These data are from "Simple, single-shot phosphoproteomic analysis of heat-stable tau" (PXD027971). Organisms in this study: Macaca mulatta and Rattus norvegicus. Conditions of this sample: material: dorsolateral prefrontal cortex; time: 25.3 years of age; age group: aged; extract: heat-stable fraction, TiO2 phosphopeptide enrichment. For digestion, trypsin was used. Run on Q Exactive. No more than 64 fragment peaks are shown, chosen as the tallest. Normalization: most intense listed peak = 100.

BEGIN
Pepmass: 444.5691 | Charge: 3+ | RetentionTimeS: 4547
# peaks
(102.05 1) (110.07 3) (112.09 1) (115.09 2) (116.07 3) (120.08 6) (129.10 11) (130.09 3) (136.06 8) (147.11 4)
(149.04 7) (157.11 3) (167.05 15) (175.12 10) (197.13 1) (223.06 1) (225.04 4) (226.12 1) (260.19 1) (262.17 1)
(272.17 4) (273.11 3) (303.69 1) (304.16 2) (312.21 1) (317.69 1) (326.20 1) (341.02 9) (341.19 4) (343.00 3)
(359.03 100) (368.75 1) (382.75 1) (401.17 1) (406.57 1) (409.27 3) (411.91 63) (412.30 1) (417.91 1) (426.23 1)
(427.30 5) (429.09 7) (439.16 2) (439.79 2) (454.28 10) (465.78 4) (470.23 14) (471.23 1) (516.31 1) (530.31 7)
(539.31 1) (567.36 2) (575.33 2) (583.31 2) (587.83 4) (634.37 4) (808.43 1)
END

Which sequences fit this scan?
RRLPQLPS[Phospho]ER
P(correct): 99%

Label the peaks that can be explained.
102.05	E immonium
112.09	R-NH3 immonium
157.11	b2 2+
175.12	y1
262.17	b4 2+
304.16	y2
317.69	b5-NH3 2+
326.20	b5 2+
382.75	b6 2+
409.27	b3-NH3
411.91	p-H3PO4 3+
465.78	b8-H3PO4 2+
470.23	y4-H3PO4
530.31	b9-H3PO4 2+
539.31	y9-H3PO4 2+
583.31	y5-H3PO4
634.37	b5-NH3
808.43	y7-H3PO4

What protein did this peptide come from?
Centrosomal protein 170B (CEP170B, A0A5F8ASP4, Macaca mulatta), residues 751 to 760; it is shared, with other genes numbering 2.